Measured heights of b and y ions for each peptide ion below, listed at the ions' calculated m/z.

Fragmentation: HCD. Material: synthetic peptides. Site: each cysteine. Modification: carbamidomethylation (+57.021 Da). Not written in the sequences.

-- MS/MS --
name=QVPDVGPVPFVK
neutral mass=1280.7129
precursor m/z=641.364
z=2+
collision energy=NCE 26
mz           I            Annotation
147.113      20           y1
228.134      290          b2
246.181      10           y2
490.302      130          y4
527.800      859          y10^2
539.282      10           b5
577.334      20           y11^2
686.424      80           y6
743.445      240          y7
842.513      110          y8
957.540      40           y9
1054.593     999          y10

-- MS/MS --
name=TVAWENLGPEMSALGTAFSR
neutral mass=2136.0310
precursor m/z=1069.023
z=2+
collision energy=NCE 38
mz           I            Annotation
175.119      170          y1
201.123      360          b2
262.151      70           y2
272.160      280          b3
409.219      100          y3
458.240      70           b4
480.257      110          y4
581.304      60           y5
587.282      70           b5
638.326      290          y6
701.325      20           b6
751.410      170          y7
814.409      30           b7
822.447      120          y8
909.479      270          y9
1040.519     290          y10
1169.562     30           y11
1266.615     589          y12
1323.636     999          y13
1436.720     150          y14
1550.763     110          y15
1679.806     20           y16

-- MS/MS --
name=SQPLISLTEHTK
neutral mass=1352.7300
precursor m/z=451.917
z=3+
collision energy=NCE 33
mz           I            Annotation
147.113      80           y1
193.113      10           y3^2
216.098      999          b2
248.160      170          y2
308.158      40           y5^2
313.151      30           b3
364.701      30           y6^2
385.219      390          y3
408.217      60           y7^2
426.235      50           b4
464.759      60           y8^2
514.262      150          y4
521.301      50           y9^2
569.827      190          y10^2
615.310      500          y5
728.394      230          y6
815.426      959          y7
928.510      789          y8
1041.594     230          y9

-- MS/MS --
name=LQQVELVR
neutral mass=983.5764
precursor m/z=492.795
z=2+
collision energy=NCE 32
mz           I            Annotation
175.119      110          y1
242.150      290          b2
274.187      60           y2
370.208      60           b3
387.271      130          y3
516.314      230          y4
615.382      360          y5
743.441      999          y6
871.500      60           y7

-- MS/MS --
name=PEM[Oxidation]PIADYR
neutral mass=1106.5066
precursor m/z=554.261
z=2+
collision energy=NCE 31
mz           I            Annotation
175.119      110          y1
227.103      529          b2
338.182      999          y2
367.695      90           y6^2
374.138      480          b3
441.213      80           y7^2
453.209      50           y3
524.246      110          y4
584.275      20           b5
637.330      50           y5
734.383      929          y6
770.339      80           b7
881.419      180          y7
1010.461     70           y8

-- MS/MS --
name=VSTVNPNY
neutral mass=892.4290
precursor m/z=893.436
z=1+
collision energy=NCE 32
mz           I            Annotation
182.081      20           y1
187.108      20           b2
288.155      70           b3
296.124      210          y2
387.224      30           b4
393.177      999          y3
501.267      70           b5
507.220      180          y4
712.362      50           b7

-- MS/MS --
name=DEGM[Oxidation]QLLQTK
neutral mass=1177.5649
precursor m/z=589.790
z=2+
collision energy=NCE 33
mz           I            Annotation
147.113      480          y1
245.077      729          b2
248.160      999          y2
302.098      669          b3
365.727      10           y6^2
376.219      609          y3
439.244      110          y7^2
449.134      180          b4
467.755      60           y8^2
489.303      869          y4
532.276      20           y9^2
577.192      80           b5
602.387      500          y5
690.276      80           b6
730.446      480          y6
803.360      30           b7
877.481      70           y7
934.503      340          y8

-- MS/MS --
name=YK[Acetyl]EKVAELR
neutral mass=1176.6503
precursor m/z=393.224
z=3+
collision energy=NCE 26
mz           I            Annotation
175.119      90           y1
244.645      30           y4^2
288.203      390          y2
334.176      260          b2
345.695      70           b5^2
358.227      80           y6^2
381.213      60           b6^2
417.246      340          y3
422.748      90           y7^2
463.219      150          b3
488.283      889          y4
507.801      999          y8^2
587.351      300          y5
591.314      40           b4
690.382      30           b5
715.446      100          y6
844.489      30           y7